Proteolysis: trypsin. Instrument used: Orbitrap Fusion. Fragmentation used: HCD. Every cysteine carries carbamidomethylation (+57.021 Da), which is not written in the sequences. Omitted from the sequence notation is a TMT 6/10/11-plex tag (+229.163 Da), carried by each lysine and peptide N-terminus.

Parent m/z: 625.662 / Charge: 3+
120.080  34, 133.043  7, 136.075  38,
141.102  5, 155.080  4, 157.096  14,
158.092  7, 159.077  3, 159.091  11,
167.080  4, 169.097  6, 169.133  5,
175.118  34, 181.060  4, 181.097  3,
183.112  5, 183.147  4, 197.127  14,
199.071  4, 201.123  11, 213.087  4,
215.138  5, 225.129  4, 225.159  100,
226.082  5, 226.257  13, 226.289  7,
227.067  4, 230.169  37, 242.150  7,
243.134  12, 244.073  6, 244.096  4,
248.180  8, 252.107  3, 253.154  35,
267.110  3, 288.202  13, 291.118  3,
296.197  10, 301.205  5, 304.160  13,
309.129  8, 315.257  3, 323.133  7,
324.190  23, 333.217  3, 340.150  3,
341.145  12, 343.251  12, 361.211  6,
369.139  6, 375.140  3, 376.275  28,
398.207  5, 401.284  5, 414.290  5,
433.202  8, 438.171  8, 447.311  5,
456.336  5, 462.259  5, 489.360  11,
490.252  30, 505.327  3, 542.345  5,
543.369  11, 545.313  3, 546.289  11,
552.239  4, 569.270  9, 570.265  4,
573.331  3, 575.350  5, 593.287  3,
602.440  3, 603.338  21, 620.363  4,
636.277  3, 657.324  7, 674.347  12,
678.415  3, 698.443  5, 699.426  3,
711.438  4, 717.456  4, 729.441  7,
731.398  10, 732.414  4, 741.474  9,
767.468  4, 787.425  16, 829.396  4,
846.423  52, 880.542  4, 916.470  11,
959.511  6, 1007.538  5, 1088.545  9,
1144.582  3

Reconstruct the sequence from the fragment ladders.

The neutral mass calculated from the precursor m/z 625.662 and charge 3+ is 1873.964 Da.

y series | from C-terminus | start H2O + H+ (19.018):
y1 175.118: +156.100 = R
y2 304.160: +129.042 = E
y3 433.202: +129.042 = E
y4 546.289: +113.087 = L/I
y5 674.347: +128.058 = Q
y6 787.425: +113.078 = L/I
y7 916.470: +129.045 = E
y9 1144.582: +228.112 = maybe D + L/I, or E + V, or M + P; order not shown
From the final y ion to the full peptide (MH+): 730.39 = an open gap

b ladder, starting at 1.007 for a proton, read from the N-terminus:
b1 361.211: +360.204 = M with the terminal +229.16
b2 490.252: +129.041 = E
b3 603.338: +113.086 = L/I
b4 731.398: +128.060 = Q
b5 846.423: +115.025 = D
b6 959.511: +113.088 = L/I
b7 1088.545: +129.034 = E

We match the spectrum to MELQDLELQLEER, calculated mass 1873.966 Da. These steps cannot tell L from I.

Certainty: 99%
Explained peaks: 158.092 (y(1)-NH3); 175.118 (y(1)); 230.169 (whole tag); 304.160 (y(2)); 333.217 (a(1)); 361.211 (b(1)); 433.202 (y(3)); 462.259 (a(2)); 490.252 (b(2)); 546.289 (y(4)); 575.350 (a(3)); 603.338 (b(3)); 657.324 (y(5)-NH3); 674.347 (y(5)); 731.398 (b(4)); 787.425 (y(6)); 829.396 (b(5)-NH3); 846.423 (b(5)); 916.470 (y(7)); 959.511 (b(6)); 1088.545 (b(7)); 1144.582 (y(9))